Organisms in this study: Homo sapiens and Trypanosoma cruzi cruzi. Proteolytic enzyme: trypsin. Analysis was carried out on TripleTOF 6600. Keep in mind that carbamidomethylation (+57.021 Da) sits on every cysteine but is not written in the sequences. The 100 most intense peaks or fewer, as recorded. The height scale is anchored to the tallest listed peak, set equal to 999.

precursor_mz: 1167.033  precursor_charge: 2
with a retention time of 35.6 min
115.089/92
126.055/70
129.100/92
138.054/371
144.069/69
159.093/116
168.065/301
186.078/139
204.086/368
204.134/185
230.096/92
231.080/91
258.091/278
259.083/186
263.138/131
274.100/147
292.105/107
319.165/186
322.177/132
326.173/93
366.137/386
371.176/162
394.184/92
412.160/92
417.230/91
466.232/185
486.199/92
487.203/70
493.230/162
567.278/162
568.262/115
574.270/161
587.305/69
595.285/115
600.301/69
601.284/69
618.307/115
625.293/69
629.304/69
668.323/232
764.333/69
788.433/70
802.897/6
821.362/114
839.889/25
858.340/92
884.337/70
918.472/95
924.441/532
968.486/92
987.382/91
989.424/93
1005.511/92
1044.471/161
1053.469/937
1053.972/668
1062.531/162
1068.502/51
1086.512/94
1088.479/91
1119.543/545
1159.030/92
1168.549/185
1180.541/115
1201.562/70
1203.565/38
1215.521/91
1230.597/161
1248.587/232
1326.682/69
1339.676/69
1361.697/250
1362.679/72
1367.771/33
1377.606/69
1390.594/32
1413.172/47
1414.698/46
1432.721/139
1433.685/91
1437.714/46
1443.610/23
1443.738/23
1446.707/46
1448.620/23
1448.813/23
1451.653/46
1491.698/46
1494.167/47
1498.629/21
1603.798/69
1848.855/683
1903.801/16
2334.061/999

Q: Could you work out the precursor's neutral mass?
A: Applying (m/z − 1.00728) × 2 yields 2332.051 Da.

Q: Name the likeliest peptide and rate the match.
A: DLPCPGTCALEGGSHITTFDGK
Certainty: almost certain, 99%
Other candidates: none found

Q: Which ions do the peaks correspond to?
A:
204.134	y2+
319.165	y3+
326.173	b3+
371.176	int. LPC
466.232	y4+
486.199	b4+
487.203	int. PGTCA
567.278	y5+
668.323	y6+
918.472	y8+
924.441	y18++
1005.511	y9+
1044.471	y20-NH3++
1062.531	y10+
1119.543	y11+
1230.597	y12-H2O+
1248.587	y12+
1361.697	y13+
1414.698	y14-H2O+
1432.721	y14+

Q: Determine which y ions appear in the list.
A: y2, y3, y4, y5, y6, y8, y9, y10, y11, y12, y13, y14 and y18.

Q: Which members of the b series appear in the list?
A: b3 and b4.